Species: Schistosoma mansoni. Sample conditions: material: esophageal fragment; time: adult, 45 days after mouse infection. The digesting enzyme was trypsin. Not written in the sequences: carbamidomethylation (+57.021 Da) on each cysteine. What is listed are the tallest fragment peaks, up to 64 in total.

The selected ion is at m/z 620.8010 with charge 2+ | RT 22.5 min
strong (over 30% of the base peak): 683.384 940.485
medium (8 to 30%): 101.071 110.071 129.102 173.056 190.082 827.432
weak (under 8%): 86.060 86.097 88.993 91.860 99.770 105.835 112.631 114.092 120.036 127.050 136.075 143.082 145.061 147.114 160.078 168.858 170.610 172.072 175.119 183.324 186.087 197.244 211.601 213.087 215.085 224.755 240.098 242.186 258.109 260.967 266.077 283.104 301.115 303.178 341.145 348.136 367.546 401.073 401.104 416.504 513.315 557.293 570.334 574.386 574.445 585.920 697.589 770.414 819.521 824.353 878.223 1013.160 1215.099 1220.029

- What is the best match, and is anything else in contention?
  DGQP[Oxidation]GSP[Oxidation]GPIGAR, 0.90

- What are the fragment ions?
  86.10: immonium L/I, 101.07: immonium Q, 145.06: a(2)+, 173.06: b(2)+, 175.12: y(1)+, 186.09: internal GQ, 240.10: internal P[Oxidation]GS-H2O, 258.11: internal P[Oxidation]GS, 283.10: b(3)-H2O+, 301.12: b(3)+, 303.18: y(3)+, 513.32: y(5)+, 570.33: y(6)+, 683.38: y(7)+, 770.41: y(8)+, 827.43: y(9)+, 940.49: y(10)+

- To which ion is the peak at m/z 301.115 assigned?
  m/z 301.115 represents b(3)+, namely the first 3 residues (DGQ), charge 1+.

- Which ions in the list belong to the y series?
  y1, y3, y5, y6, y7, y8, y9 and y10.